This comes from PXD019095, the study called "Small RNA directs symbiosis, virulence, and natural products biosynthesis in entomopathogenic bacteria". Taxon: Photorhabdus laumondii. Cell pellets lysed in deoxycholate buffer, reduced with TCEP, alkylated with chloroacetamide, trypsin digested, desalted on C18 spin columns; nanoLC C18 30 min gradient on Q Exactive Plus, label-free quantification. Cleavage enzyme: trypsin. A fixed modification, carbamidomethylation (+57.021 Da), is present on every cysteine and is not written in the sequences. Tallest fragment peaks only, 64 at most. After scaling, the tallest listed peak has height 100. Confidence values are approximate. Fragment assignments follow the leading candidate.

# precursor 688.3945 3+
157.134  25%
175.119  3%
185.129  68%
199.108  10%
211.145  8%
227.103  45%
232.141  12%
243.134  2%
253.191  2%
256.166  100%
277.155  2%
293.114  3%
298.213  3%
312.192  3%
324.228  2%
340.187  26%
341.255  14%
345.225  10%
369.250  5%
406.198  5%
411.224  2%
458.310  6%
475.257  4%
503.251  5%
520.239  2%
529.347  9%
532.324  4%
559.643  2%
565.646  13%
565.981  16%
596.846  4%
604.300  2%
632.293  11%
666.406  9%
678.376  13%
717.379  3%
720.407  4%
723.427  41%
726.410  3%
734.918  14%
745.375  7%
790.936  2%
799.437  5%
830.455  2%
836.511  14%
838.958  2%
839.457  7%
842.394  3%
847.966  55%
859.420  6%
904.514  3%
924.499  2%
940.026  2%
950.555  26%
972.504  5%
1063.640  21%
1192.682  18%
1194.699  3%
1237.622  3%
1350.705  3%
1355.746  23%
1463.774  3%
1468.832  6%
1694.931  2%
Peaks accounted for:
ion	m/z
y(1)	175.12
y(2)	232.14
y(3)	345.23
y(4)	458.31
y(5)	529.35
y(6)	666.41
y(7)	723.43
y(8)	836.51
y(9)	950.56
y(10)	1063.64
y(10)²⁺	532.32
y(11)	1192.68
y(11)²⁺	596.85
y(12)	1355.75
y(12)²⁺	678.38
y(13)	1468.83
y(13)²⁺	734.92
y(14)²⁺	799.44
y(15)	1694.93
y(15)²⁺	847.97
y(16)²⁺	904.51
y(17)²⁺	940.03
b(2)	185.13
b(3)	256.17
b(4)	369.25
y(13)-NH3²⁺	726.41
y(15)-H2O²⁺	838.96
y(15)-NH3²⁺	839.46
a(2)	157.13
a(4)	341.26
PE-CO internal	199.11
LP internal	211.15
PE internal	227.10
EI internal	243.13
IY internal	277.16
YE internal	293.11
AII internal	298.21
LPE internal	340.19
EIY internal	406.20
ALPE internal	411.22
PEIY internal	503.25
YELN internal	520.24
PEIYE internal	632.29
PEIYEL internal	745.38
Match: IAALPEIYELNIGHAIIGR, confident
Modified residues: none; Formula: C95H155N25O26; Explained intensity: 89%; Bond coverage: 17 of 18; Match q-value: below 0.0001; From protein: Pyridoxine 5'-phosphate synthase (pdxJ, Q7N1X8); Location: 203-221; Neutral mass: 2062.162 Da